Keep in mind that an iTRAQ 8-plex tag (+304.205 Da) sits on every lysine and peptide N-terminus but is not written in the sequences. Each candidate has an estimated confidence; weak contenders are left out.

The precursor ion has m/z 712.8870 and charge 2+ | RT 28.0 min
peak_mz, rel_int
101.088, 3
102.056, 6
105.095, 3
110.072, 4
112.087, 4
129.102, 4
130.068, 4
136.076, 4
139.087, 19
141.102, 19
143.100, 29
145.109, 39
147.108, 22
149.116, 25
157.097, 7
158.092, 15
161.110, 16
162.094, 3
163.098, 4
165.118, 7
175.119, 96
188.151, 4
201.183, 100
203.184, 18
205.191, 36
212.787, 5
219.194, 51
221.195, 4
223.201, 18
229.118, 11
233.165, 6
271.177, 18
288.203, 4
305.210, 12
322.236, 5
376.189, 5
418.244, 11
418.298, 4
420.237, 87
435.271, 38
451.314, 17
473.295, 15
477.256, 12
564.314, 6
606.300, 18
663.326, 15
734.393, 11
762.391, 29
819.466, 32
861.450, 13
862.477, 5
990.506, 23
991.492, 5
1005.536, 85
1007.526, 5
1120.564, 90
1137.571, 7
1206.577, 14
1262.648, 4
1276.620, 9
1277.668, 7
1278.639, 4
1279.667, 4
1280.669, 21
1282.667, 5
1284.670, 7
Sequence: DGEGVVEFLR (very high, 99%)
Elemental formula: C56[13C]7H101N16[15N]O20
Mass error: -1.4 ppm
Explained intensity: 46%
Bond coverage: 9 of 9
Protein match: Serine/arginine-rich splicing factor 9 (A0A3Q1GDV9)
Position in protein: 142-151
Fragment annotation: 175.119 (y(1)), 420.237 (b(1)), 1005.536 (y(9)), 435.271 (y(3)), 819.466 (y(7)), 762.391 (b(5)), 990.506 (b(7)), 606.300 (b(3)), 271.177 (y(2)-NH3), 158.092 (y(1)-NH3), 663.326 (b(4)), 861.450 (b(6)), 305.210 (whole tag), 477.256 (b(2)), 229.118 (int. VE), 734.393 (a(5)), 418.244 (y(3)-NH3), 1137.571 (b(8)), 157.097 (int. GV), 102.056 (E immonium), 564.314 (y(4)), 376.189 (int. VEF), 288.203 (y(2)), 112.087 (R-NH3 immonium), 129.102 (int. GV-CO)

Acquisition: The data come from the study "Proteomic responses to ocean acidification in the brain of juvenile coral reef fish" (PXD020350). This sample is of Acanthochromis polyacanthus origin. The digestion used trypsin. For these measurements the instrument was Q Exactive HF.